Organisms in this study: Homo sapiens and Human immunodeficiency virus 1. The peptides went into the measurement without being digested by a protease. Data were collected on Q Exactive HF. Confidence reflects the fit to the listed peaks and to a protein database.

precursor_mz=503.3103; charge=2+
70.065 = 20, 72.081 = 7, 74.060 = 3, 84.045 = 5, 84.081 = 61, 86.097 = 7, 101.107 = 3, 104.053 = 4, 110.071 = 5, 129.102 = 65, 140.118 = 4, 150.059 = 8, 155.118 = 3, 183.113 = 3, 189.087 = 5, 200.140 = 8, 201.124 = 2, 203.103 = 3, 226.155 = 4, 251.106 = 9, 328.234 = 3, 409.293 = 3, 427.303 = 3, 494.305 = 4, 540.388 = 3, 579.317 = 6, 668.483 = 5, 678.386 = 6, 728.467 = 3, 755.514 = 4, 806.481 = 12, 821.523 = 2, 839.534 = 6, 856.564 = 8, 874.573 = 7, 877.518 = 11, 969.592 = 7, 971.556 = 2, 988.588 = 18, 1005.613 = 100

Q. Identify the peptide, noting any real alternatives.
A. {"KAKVKISTM": "99%"}

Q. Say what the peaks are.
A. 150.059: y1 +M, 251.106: y2 +T, 579.317: y5 +KIS, 678.386: y6 +V, 806.481: y7 +K, 877.518: y8 +A, 200.140: b2 +KA, 328.234: b3 +K, 427.303: b4 +V, 668.483: b6 +KI, 755.514: b7 +S, 856.564: b8 +T, 183.113: b2-NH3, 409.293: b4-H2O, 839.534: b8-NH3, 101.107: a1, 494.305: parent-H2O²⁺, 1005.613: parent, 72.081: V immonium, 74.060: T immonium, 84.081: K-NH3 immonium, 86.097: L/I immonium, 104.053: M immonium

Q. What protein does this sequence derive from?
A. Sodium channel and clathrin linker 1 (SCLT1, Q96NL6, Homo sapiens), residues 540 to 548.